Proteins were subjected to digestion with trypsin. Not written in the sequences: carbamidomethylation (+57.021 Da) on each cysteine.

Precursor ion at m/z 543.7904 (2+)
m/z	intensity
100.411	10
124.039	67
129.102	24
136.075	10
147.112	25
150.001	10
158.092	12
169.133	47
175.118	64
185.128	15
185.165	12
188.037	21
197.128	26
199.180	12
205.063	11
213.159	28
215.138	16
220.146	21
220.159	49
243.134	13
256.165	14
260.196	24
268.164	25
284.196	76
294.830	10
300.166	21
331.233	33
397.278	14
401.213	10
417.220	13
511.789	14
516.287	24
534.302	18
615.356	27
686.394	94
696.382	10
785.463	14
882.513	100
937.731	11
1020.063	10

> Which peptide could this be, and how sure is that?
GM(ox)PVAVVQGGR (prob. 99%)

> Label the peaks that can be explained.
y1-NH3 158.092 | y1 175.118 | b2 205.063 | int. PVA 268.164 | y4 417.220 | prec-CH4SO²⁺ 511.789 | y5 516.287 | y6 615.356 | y7 686.394 | y8 785.463 | y9 882.513

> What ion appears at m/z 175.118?
The ion observed at m/z 175.118 is y1. It represents the last residue (R), charge 1+.

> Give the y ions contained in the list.
y1, y4, y5, y6, y7, y8 and y9.

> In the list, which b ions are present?
b2.

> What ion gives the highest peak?
Ion y9 is the peak at m/z 882.513: the last 9 residues (PVAVVQGGR), charge 1+.